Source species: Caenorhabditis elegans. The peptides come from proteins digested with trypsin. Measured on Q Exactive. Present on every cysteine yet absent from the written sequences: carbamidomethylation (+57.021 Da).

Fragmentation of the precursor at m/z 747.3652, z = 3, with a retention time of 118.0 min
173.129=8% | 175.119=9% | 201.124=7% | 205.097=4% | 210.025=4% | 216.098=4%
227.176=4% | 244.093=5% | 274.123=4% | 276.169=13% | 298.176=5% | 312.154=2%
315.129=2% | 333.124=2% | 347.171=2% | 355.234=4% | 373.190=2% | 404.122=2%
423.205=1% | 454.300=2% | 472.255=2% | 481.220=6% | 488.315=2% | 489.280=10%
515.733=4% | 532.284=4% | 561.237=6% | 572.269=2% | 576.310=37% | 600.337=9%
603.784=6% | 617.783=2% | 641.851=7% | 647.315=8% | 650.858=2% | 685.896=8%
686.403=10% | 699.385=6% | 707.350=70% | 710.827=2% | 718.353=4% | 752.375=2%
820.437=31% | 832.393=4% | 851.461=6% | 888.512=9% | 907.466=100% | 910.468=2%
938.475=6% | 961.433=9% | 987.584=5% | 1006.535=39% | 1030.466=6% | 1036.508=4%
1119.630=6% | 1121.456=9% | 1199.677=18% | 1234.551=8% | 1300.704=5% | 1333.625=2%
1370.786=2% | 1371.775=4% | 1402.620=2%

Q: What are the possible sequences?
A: {"FKQQDANECLVSIMSNVTR": "confident, 99%"}

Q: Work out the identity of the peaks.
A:
175.119,y1
489.280,y4
576.310,y5
707.350,y6
820.437,y7
907.466,y8
1006.535,y9
1119.630,y10
276.169,b2
532.284,b4
647.315,b5
718.353,b6
832.393,b7
961.433,b8
481.220,b8^2
1121.456,b9
561.237,b9^2
1234.551,b10
617.783,b10^2
1333.625,b11
710.827,b12^2
472.255,y4-NH3
1402.620,b12-H2O
173.129,internal-SI-CO
201.124,internal-SI
216.098,internal-QD-CO
244.093,internal-QD
274.123,internal-CL
315.129,internal-QDA
333.124,internal-MSN
373.190,internal-CLV
404.122,internal-NEC

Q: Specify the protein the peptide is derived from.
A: Ubiquitin carboxyl-terminal hydrolase 14 (usp-14, Q17361), residues 187 to 205.

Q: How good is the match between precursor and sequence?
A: m/z (calc) = 747.3648; error = +0.6 ppm.